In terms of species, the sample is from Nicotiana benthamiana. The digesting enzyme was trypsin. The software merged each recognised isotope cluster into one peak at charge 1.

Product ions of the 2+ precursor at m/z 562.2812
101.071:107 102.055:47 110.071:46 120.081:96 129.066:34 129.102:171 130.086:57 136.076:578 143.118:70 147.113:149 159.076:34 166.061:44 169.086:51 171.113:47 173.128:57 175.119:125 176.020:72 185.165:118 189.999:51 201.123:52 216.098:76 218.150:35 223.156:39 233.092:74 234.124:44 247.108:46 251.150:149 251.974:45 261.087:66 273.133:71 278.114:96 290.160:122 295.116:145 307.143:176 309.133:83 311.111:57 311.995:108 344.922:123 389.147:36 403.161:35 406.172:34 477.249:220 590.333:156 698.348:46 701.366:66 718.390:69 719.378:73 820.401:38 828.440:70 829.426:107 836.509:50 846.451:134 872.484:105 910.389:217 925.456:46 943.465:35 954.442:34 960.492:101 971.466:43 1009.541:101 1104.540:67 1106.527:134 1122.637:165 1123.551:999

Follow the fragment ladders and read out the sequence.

Neutral mass 1122.548 Da (precursor m/z 562.2812, 2+).

y ladder (C-terminus first), start = water + proton (19.018):
y1 147.113: +128.095 = K
y2 307.143: +160.030 = C(+57.02)
y4 477.249: +170.106 = possibly A + V, or G + L/I (order not shown)
y5 590.333: +113.084 = L/I
y6 718.390: +128.057 = Q
y7 846.451: +128.061 = Q
y8 960.492: +114.041 = N
Beyond the last y ion, up to the whole peptide (MH+): 163.06 = Y

b series (read from the N-terminus; start 1.007, a proton):
b2 278.114: +277.107 = possibly N + Y (order not shown)
b3 406.172: +128.058 = Q

These singly charged ions give only part of the sequence: YNQQL[170.106 Da]C[+57.0215]K. L is written for L/I.

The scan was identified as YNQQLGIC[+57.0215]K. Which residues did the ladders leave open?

Gap 170.106 -> GI (170.106)
Total: 1122.549 Da calculated, 1122.548 Da from the precursor.

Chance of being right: 0.99
Ion assignments:
mz,ion
101.071,Imm-Q
129.102,y(1)-H2O
130.086,y(1)-NH3
136.076,Imm-Y
147.113,y(1)
261.087,b(2)-NH3
278.114,b(2)
307.143,y(2)
389.147,b(3)-NH3
406.172,b(3)
477.249,y(4)
590.333,y(5)
701.366,y(6)-NH3
718.390,y(6)
829.426,y(7)-NH3
846.451,y(7)
943.465,y(8)-NH3
960.492,y(8)
1123.551,p